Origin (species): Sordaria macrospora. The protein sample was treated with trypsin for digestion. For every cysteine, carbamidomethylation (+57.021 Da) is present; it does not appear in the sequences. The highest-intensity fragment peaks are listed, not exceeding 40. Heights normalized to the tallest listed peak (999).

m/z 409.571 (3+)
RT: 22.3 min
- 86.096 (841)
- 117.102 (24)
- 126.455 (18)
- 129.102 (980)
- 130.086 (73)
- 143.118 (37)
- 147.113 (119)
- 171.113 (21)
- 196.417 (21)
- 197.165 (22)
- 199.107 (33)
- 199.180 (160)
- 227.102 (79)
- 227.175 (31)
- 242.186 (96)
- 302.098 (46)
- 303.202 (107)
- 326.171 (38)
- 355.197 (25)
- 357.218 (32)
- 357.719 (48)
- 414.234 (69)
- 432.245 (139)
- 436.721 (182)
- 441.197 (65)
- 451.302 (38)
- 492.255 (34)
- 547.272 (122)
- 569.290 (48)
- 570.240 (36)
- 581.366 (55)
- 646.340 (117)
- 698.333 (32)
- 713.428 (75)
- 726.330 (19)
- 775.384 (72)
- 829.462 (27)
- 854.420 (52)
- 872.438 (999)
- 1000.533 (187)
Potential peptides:
- LLKPEVDEGVK [firm, 99%]
Formula: C55H95N13O18 | Explained intensity: 91% | Bonds covered: 8 of 10 | Taxon: Sordaria macrospora | Neutral mass: 1225.691 Da | Order not shown by the fragments: G9-V10
Fragment assignments: L/I immonium at 86.096, y(1)-H2O at 129.102, y(1)-NH3 at 130.086, y(1) at 147.113, PE-CO internal at 199.107, a(2) at 199.180, PE internal at 227.102, b(2) at 227.175, LK internal at 242.186, DEG internal at 302.098, y(3) at 303.202, PEV internal at 326.171, KPE internal at 355.197, y(4)-H2O at 414.234, y(4) at 432.245, y(8)++ at 436.721, PEVD internal at 441.197, y(9)-NH3++ at 492.255, y(5) at 547.272, PEVDE internal at 570.240, b(5) at 581.366, y(6) at 646.340, y(7) at 775.384, y(8)-H2O at 854.420, y(8) at 872.438, y(9) at 1000.533